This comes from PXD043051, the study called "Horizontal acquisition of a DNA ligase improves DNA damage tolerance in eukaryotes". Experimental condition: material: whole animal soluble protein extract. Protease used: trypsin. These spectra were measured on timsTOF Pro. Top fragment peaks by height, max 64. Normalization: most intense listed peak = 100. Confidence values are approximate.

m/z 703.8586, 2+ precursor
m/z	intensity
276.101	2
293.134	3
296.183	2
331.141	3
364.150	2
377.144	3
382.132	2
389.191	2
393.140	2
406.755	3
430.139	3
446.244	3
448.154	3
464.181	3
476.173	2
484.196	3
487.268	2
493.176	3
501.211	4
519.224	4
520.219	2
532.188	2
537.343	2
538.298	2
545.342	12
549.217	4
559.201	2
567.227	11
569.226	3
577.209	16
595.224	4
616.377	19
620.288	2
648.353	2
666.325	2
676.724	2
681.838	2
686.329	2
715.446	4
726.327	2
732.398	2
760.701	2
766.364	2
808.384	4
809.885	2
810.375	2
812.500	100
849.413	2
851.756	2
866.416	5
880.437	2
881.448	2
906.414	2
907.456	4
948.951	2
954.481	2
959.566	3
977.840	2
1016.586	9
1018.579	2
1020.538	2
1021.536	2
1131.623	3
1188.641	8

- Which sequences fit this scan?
  SMGN[+0.9840]GFPVAGLVTR, confident

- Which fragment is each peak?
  {"276.101": "b3+", "377.144": "int(GN[+0.9840]GF)", "406.755": "y8++", "430.139": "b5-H2O+", "448.154": "b5+", "537.343": "int(PVAGLV)", "545.342": "y5+", "567.227": "a6+", "577.209": "b6-H2O+", "595.224": "b6+", "616.377": "y6+", "715.446": "y7+", "812.500": "y8+", "959.566": "y9+", "1016.586": "y10+", "1131.623": "y11+", "1188.641": "y12+"}

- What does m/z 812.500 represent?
  The ion at m/z 812.500 is y8+, corresponding to the last 8 residues (PVAGLVTR), charge 1+.

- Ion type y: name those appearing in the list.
  y5, y6, y7, y8, y9, y10, y11 and y12.